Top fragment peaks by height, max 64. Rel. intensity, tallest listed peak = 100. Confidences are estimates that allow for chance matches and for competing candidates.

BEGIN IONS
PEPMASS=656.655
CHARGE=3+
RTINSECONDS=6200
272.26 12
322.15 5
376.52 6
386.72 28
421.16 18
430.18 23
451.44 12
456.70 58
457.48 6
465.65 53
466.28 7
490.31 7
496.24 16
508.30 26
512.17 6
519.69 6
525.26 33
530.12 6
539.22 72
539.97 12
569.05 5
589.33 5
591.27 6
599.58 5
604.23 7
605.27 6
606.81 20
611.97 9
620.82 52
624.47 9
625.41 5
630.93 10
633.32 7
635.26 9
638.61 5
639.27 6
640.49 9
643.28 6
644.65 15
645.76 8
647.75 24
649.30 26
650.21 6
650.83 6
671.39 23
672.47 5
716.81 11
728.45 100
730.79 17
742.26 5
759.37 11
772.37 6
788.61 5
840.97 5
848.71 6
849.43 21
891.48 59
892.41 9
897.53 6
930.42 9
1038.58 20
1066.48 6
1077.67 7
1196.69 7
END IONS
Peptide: [+229.1629]-EHFESAFYGYGYLR
Confidence in the match: 99%
Not ruled out: none in contention
Theoretical neutral mass: 1966.9417 Da; Cleavages seen: 12 of 13; Precursor neutral mass: 1966.943 Da; Residues the ladder does not order: E1-H2
Marked peaks: b4++ at 386.72; b5++ at 430.18; y3 at 451.44; b6++ at 465.65; y4-H2O at 490.31; b2 at 496.24; y4 at 508.30; y8++ at 519.69; b7++ at 539.22; b8-H2O++ at 611.97; b8++ at 620.82; b9-H2O++ at 640.49; b3 at 643.28; b9++ at 649.30; y5 at 671.39; y5 13C at 672.47; y6 at 728.45; b10++ at 730.79; b11++ at 759.37; b4 at 772.37; b12++ at 840.97; y7 at 891.48; y7 13C at 892.41; b13++ at 897.53; b6 at 930.42; y8 at 1038.58; b7 at 1077.67; y10 at 1196.69

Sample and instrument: The sample was obtained from Paratrimastix pyriformis. Experimental condition: material: cells; tmt channels: differential centrifugation subcellular fractions (LOPIT). Protease: trypsin. MS2 spectra: CID, acquired on Orbitrap Fusion. MS2 resolution: low (0.5 m/z tolerance).